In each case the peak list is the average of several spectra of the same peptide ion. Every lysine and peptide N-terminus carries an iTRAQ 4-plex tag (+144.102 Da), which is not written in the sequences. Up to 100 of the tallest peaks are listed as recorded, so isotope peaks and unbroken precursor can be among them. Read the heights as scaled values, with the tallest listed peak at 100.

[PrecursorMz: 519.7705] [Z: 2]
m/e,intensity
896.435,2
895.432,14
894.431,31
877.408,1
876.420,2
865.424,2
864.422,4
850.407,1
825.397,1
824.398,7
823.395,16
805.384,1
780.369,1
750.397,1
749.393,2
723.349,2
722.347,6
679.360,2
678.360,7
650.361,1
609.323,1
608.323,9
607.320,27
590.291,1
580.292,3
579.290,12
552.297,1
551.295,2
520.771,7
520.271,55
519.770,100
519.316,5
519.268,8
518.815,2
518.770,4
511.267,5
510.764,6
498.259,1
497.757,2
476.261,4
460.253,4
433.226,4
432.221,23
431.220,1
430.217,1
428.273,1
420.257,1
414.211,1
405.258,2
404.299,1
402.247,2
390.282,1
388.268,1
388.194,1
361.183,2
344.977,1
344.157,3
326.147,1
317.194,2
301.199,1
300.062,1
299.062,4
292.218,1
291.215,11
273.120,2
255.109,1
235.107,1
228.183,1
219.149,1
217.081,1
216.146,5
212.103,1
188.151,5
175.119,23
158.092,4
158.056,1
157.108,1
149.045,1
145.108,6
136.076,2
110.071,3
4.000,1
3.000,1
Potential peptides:
1. ATDFVADR (confident, 99%)
Calculated mass: 1037.5264 Da | Explained intensity: 75%
Fragment annotation:
519.770 parent^2
520.271 parent^2 M+1
607.320 y5
432.221 b3
175.119 y1
823.395 y7
579.290 b4
608.323 y5 M+1
520.771 parent^2 M+2
824.398 y7 M+1
678.360 b5
510.764 parent-18^2
722.347 y6
145.108 intact tag
188.151 a1
216.146 b1
511.267 parent-18^2 M+1
864.422 b7
460.253 y4
158.092 y1-17
433.226 b3 M+1
580.292 b4 M+1
344.157 y3-17
273.120 y2-17
723.349 y6 M+1
361.183 y3
679.360 b5 M+1
551.295 a4
749.393 b6
317.194 b2
865.424 b7 M+1
414.211 b3-18
650.361 a5
825.397 y7 M+2
750.397 b6 M+1
590.291 y5-17
609.323 y5 M+2
805.384 y7-18
157.108 y1-18
217.081 internal-TD
552.297 a4 M+1

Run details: Sample: Plasmodium falciparum. The fragments were produced by HCD.